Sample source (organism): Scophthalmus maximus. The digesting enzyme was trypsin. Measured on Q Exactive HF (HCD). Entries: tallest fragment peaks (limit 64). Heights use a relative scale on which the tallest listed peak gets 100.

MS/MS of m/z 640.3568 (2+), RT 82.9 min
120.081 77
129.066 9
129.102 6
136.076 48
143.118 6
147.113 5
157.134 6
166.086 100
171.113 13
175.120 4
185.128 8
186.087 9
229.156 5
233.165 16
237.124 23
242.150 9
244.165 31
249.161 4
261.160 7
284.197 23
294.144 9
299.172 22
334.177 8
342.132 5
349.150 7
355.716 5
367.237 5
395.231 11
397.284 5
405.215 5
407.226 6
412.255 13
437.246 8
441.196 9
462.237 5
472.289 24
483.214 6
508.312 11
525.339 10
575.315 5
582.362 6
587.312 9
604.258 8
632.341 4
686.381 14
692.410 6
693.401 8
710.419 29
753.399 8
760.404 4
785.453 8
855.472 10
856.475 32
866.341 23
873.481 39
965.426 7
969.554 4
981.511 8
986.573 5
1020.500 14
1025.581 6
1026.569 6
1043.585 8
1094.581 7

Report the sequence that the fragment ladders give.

Precursor m/z = 640.3568, charge = 2+, neutral mass = 1278.699 Da.

y ladder, read from the C-terminal end, beginning with water plus a proton (19.018):
y1 166.086: +147.068 = F
y2 237.124: +71.038 = A
y3 294.144: +57.020 = G
y4 407.226: +113.082 = L/I
Final y -> MH+: 872.48 = a gap, left open

b series read N-terminus first; origin at a proton (1.007):
b2 186.087: +185.080 = possibly A + N, or G + Q
b3 299.172: +113.085 = L/I
b4 412.255: +113.083 = L/I
b5 525.339: +113.084 = L/I
b6 582.362: +57.023 = G
b7 710.419: +128.057 = Q
b8 873.481: +163.062 = Y
b9 986.573: +113.092 = L/I
b10 1043.585: +57.012 = G
From the last b ion to the whole peptide (MH+ - H2O): 218.11 = possibly A + F

Reading, N- to C-terminus: [gap 185.080]LLLGQYLGAF (unresolved stretches are given as masses). Read L as L or I.

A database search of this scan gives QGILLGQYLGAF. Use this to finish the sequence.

The gap of 185.080 is QG, calculated 185.080.
Peptide mass: 1278.697 Da (calculated).

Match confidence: 99%
Fragment ions: {"120.081": "immonium F", "129.066": "GA internal", "136.076": "immonium Y", "143.118": "GI-CO internal", "166.086": "y1", "171.113": "GI internal", "186.087": "b2", "237.124": "y2", "242.150": "LGA internal", "284.197": "GIL internal", "294.144": "y3", "299.172": "b3", "334.177": "YLG internal", "349.150": "GQY internal", "395.231": "b4-NH3", "397.284": "GILL internal", "405.215": "QYL internal", "407.226": "y4", "412.255": "b4", "462.237": "LGQY internal", "508.312": "b5-NH3", "525.339": "b5", "582.362": "b6", "692.410": "b7-H2O", "693.401": "b7-NH3", "710.419": "b7", "855.472": "b8-H2O", "873.481": "b8", "986.573": "b9", "1025.581": "b10-H2O", "1026.569": "b10-NH3", "1043.585": "b10"}